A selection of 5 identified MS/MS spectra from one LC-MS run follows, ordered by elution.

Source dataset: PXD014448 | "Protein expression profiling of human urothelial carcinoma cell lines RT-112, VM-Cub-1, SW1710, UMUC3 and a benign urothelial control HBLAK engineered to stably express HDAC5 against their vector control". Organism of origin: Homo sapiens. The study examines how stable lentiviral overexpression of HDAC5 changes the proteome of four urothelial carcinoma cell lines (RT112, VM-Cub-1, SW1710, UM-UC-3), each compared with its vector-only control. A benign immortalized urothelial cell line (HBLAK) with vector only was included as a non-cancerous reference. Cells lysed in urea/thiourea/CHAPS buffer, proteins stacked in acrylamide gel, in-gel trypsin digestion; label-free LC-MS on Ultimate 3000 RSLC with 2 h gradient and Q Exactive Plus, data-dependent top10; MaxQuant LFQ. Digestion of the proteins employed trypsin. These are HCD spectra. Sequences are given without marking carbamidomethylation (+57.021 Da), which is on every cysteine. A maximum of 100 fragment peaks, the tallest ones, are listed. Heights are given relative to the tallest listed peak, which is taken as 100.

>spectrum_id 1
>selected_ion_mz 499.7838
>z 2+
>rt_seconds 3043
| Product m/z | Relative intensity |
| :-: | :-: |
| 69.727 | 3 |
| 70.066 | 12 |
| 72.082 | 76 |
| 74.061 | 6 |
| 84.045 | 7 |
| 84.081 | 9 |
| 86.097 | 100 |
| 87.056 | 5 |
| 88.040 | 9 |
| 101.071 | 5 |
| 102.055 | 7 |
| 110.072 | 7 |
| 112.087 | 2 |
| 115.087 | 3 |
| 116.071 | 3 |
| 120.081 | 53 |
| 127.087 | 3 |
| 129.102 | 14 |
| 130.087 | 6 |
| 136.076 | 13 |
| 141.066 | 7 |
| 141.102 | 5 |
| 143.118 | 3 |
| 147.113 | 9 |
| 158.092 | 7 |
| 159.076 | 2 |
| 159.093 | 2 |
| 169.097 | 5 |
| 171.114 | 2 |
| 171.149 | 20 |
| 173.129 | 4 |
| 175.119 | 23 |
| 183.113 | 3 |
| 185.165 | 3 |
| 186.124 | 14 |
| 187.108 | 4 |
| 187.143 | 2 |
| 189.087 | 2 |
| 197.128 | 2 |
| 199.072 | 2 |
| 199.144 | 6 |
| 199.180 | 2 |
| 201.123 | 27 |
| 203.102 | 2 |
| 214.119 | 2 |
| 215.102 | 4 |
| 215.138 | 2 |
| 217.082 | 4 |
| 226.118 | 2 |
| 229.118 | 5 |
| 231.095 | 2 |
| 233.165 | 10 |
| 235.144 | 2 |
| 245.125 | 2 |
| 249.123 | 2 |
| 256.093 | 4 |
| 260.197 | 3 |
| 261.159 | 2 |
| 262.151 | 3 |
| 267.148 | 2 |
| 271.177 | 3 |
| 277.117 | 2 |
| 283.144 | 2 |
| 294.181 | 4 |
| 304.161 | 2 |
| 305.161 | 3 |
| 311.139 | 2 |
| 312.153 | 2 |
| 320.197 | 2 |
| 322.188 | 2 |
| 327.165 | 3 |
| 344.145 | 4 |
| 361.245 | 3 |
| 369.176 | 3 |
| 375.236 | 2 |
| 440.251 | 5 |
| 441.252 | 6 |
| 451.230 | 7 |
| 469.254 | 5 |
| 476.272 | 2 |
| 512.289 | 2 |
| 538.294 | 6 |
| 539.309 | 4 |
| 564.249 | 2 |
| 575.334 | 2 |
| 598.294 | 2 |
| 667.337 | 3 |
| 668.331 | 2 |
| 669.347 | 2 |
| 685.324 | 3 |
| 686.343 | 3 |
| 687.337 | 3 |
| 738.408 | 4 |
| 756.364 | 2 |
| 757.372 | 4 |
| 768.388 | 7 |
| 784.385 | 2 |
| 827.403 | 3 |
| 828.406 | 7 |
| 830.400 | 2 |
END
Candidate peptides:
- IFYVDTLK, very strong
Mods: none; Error: +4.6 ppm; Protein: WD repeat-containing protein 3 (WDR3, Q9UNX4)
Peak identities: 72.08 is imm V, 74.06 is imm T, 84.08 is imm K-NH3, 86.10 is imm L/I, 88.04 is imm D, 120.08 is imm F, 129.10 is y1-H2O, 130.09 is y1-NH3, 136.08 is imm Y, 147.11 is y1, 187.11 is int(VD-CO), 187.14 is int(TL-CO), 189.09 is int(DT-CO), 197.13 is int(TL-H2O), 199.07 is int(DT-H2O), 215.10 is int(VD), 215.14 is int(TL), 217.08 is int(DT), 233.17 is a2, 260.20 is y2, 261.16 is b2, 283.14 is int(FY-CO), 311.14 is int(FY), 361.25 is y3, 476.27 is y4, 575.33 is y5, 738.41 is y6
Apparently also in the isolation window: DLTEYLSR (2+, m/z 498.75): 175.12 is y1, 229.12 is b2, 262.15 is y2, 375.24 is y3, 538.29 is y4, 667.34 is y5, 768.39 is y6

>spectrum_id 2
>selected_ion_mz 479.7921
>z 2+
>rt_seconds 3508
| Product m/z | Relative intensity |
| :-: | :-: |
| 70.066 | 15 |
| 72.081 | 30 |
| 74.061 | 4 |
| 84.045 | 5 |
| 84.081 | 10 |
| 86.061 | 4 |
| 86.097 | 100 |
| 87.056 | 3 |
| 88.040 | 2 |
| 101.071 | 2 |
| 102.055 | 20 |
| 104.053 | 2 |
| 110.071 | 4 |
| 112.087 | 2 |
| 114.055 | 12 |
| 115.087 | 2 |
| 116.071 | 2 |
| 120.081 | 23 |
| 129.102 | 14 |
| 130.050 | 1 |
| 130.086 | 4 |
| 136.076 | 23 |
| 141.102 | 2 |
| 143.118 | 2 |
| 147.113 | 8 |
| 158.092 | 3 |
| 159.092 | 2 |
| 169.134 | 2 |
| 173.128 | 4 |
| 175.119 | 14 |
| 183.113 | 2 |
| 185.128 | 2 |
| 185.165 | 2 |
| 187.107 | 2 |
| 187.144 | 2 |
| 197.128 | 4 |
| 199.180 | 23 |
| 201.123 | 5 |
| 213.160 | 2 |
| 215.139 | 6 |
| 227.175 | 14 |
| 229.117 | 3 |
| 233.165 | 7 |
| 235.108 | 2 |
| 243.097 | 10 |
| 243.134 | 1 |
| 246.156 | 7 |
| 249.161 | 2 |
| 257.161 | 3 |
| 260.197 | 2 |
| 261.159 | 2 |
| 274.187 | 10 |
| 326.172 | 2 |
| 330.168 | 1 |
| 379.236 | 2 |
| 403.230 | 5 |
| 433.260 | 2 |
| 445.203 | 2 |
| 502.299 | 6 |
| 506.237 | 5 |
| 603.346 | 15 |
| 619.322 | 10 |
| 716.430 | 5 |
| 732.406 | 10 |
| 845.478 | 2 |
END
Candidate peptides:
- LLILMEAR, very strong
Mods: none; Error: +1.6 ppm; Protein: Isoleucine--tRNA ligase, cytoplasmic (IARS1, P41252)
Peak identities: 84.05 is imm E-H2O, 86.10 is imm L/I, 102.06 is imm E, 104.05 is imm M, 112.09 is imm R-NH3, 158.09 is y1-NH3, 175.12 is y1, 199.18 is a2, 227.18 is b2, 246.16 is y2, 506.24 is y4, 619.32 is y5, 732.41 is y6

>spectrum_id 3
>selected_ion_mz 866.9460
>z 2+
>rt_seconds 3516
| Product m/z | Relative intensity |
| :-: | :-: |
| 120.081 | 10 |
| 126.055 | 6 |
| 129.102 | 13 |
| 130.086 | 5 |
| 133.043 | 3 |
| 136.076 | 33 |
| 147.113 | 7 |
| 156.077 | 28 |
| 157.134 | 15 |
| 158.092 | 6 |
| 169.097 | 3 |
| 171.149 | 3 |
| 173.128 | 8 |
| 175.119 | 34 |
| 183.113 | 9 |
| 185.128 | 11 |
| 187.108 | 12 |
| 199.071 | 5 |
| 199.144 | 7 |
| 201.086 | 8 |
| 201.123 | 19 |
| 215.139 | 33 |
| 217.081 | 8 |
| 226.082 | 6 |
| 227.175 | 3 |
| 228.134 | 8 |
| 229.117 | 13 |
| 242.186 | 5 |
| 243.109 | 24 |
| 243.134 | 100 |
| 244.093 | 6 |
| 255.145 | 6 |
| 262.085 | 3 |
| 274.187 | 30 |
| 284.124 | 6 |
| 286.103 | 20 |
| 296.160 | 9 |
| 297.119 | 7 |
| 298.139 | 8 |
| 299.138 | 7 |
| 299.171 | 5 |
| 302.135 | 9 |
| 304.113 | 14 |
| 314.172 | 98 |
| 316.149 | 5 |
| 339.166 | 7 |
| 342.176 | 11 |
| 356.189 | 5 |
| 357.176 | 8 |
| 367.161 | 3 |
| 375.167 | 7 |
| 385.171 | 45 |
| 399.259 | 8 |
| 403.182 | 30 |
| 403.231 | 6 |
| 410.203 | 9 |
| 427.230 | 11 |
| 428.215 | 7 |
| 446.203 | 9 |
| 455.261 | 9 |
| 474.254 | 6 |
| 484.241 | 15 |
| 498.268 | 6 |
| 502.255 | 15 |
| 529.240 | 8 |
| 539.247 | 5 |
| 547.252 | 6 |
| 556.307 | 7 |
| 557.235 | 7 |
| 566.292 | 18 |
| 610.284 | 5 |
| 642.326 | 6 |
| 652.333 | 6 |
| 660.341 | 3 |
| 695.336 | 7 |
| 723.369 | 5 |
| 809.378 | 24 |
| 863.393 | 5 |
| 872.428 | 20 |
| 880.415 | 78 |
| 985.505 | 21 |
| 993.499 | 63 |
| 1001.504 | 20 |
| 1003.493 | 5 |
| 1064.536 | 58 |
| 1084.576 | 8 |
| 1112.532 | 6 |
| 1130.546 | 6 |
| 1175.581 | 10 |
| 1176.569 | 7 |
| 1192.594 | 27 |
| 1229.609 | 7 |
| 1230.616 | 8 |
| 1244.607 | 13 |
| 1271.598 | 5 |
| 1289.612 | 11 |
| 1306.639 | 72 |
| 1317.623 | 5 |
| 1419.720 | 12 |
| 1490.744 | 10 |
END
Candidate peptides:
- IEAINQAIANEYEVR, very strong
Mods: none; Error: -1.0 ppm; Protein: Protein FAM98A (FAM98A, Q8NCA5)
Peak identities: 136.08 is imm Y, 157.13 is int(AI-CO), 158.09 is y1-NH3, 175.12 is y1, 185.13 is int(AI), 201.09 is int(EA), 201.12 is int(EV-CO), 215.14 is a2, 226.08 is int(NE-H2O), 228.13 is int(IN), 229.12 is int(EV), 243.11 is int(NQ), 243.13 is b2, 244.09 is int(NE), 274.19 is y2, 296.16 is b3-H2O, 299.17 is int(AIN), 314.17 is b3, 403.23 is y3, 427.23 is int(AINQ), 428.22 is int(EAIN), 566.29 is y4, 652.33 is b6-NH3, 695.34 is y5, 723.37 is b7-NH3, 809.38 is y6, 863.39 is y7-NH3, 880.42 is y7, 993.50 is y8, 1064.54 is y9, 1192.59 is y10, 1289.61 is y11-NH3, 1306.64 is y11, 1419.72 is y12

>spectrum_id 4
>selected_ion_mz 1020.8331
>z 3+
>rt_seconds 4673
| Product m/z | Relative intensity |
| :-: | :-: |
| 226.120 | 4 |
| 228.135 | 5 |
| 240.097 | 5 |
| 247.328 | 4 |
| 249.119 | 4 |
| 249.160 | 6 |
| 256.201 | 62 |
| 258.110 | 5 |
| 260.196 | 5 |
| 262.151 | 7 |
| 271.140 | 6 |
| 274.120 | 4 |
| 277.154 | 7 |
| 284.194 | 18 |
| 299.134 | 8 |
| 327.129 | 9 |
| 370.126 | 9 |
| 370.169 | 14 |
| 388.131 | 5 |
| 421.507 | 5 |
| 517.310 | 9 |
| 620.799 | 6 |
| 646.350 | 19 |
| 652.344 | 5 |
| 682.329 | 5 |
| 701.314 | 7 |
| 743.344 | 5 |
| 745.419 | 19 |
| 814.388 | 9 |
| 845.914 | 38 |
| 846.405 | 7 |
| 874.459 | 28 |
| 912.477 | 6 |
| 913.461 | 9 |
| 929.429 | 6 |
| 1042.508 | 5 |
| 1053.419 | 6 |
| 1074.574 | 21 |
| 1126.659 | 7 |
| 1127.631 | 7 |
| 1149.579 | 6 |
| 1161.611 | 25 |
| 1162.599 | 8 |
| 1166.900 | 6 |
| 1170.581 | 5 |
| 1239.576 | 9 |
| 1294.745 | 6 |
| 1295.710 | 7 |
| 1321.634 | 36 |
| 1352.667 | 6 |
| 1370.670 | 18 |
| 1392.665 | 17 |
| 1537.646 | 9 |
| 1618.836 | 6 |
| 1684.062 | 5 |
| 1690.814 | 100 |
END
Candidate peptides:
- EAEKENLVEQSIPSNACSSLEVEAAISR, very strong
Mods: only the fixed ones; Error: +1.9 ppm; Protein: Targeting protein for Xklp2 (TPX2, Q9ULW0)
Peak identities: 228.14 is int(NL), 240.10 is int(EQ-H2O), 258.11 is int(EQ), 262.15 is y2, 299.13 is int(PSN), 370.17 is int(PSNA), 517.31 is y5, 620.80 is b11-NH3(2+), 646.35 is y6, 701.31 is b6, 745.42 is y7, 814.39 is b7, 845.91 is y16(2+), 874.46 is y8, 913.46 is b8, 1042.51 is b9, 1074.57 is y10, 1161.61 is y11, 1170.58 is b10, 1239.58 is b11-H2O, 1321.63 is y12, 1352.67 is b12-H2O, 1370.67 is b12, 1392.67 is y13, 1690.81 is y16

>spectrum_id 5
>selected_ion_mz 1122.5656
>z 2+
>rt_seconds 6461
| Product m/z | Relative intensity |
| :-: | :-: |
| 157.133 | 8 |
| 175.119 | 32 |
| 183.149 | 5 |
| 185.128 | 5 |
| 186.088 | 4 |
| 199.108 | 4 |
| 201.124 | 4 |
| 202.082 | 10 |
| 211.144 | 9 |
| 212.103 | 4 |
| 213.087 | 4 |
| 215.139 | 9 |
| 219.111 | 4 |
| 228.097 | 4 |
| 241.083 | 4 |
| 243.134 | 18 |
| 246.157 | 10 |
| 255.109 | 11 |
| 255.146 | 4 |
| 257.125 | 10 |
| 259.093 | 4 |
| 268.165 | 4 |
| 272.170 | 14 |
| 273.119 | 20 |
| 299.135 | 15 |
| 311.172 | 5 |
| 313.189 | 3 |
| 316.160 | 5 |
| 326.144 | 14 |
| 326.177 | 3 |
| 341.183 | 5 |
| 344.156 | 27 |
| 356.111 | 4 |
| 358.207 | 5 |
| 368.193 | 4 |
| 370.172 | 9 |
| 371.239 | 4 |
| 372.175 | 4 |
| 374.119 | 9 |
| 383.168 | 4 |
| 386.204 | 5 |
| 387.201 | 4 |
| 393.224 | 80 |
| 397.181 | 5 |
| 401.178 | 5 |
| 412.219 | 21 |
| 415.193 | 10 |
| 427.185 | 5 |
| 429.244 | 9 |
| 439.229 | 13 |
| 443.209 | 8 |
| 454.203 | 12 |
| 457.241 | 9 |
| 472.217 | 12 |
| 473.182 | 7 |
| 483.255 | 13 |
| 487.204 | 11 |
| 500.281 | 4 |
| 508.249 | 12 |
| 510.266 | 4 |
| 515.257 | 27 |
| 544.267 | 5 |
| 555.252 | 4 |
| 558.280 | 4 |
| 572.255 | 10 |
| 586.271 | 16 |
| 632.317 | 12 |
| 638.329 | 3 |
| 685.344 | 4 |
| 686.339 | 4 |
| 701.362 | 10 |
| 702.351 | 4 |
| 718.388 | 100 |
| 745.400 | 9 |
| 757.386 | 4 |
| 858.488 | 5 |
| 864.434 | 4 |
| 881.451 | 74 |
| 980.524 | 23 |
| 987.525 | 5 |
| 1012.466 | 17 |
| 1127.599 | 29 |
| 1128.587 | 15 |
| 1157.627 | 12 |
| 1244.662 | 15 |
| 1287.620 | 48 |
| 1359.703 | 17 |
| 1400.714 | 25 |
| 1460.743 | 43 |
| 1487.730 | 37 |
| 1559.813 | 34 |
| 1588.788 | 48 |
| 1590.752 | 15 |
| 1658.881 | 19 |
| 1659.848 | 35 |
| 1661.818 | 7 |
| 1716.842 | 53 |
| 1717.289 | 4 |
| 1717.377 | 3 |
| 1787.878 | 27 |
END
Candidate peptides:
- IEEDVVVTDSGIELLTCVPR, strong
Mods: only the fixed ones; Error: -8.4 ppm; Protein: Xaa-Pro dipeptidase (PEPD, P12955)
Peak identities: 175.12 is y1, 215.14 is a2, 243.13 is b2, 255.15 is y2-NH3, 272.17 is y2, 356.11 is int(EED-H2O), 371.24 is y3, 372.18 is b3, 374.12 is int(EED), 487.20 is b4, 558.28 is a5, 586.27 is b5, 632.32 is y5, 685.34 is b6, 745.40 is y6, 858.49 is y7, 987.53 is y8, 1157.63 is y10, 1244.66 is y11, 1359.70 is y12, 1460.74 is y13, 1559.81 is y14, 1658.88 is y15